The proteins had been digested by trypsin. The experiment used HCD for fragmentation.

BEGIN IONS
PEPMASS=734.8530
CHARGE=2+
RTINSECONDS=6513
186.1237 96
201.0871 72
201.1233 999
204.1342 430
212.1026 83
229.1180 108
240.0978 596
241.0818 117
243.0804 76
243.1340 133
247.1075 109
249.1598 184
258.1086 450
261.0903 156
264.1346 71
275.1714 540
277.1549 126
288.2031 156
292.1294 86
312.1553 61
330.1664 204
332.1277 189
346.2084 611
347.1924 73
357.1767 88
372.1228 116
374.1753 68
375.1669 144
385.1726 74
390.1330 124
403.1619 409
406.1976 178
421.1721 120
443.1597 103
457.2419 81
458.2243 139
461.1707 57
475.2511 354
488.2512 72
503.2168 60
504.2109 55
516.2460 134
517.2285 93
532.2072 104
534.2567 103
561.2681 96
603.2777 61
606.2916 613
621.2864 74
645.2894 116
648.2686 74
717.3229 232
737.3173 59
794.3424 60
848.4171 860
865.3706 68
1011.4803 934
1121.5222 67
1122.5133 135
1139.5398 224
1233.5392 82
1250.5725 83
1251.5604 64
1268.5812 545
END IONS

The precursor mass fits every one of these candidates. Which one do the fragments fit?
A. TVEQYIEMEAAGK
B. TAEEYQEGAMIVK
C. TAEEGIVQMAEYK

Choice A, TVEQYIEMEAAGK. b and y ions that find a matching peak: 13 for A, 0 for B and 0 for C.

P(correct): 99%
Assignments: b2 (201.12) | y9 (1011.48) | y8 (848.42) | y6 (606.29) | y4 (346.21) | int. EQ-H2O (240.10) | y11 (1268.58) | y3 (275.17) | int. EQ (258.11) | y2 (204.13) | int. MEAA (403.16) | y5 (475.25) | y7-H2O (717.32) | y10 (1139.54) | b3 (330.17) | int. MEA (332.13) | int. YI-CO (249.16) | int. YIE (406.20) | int. EM (261.09) | b4 (458.22) | y10-NH3 (1122.51) | int. IE (243.13) | int. YI (277.15) | int. EME (390.13) | int. EQY (421.17) | int. EME-H2O (372.12) | int. VE (229.12) | int. EQYI (534.26) | y10-H2O(2+) (561.27) | y2-H2O (186.12) | int. VEQ (357.18) | int. QY (292.13) | y11-H2O (1250.57) | y5-H2O (457.24) | int. EM-H2O (243.08) | b5 (621.29) | int. EA (201.09) | int. QY-CO (264.13) | int. IEM (374.18) | y10-H2O (1121.52) | y11-NH3 (1251.56) | b5-H2O (603.28) | b3-H2O (312.16) | int. IEME (503.22) | int. EMEA (461.17)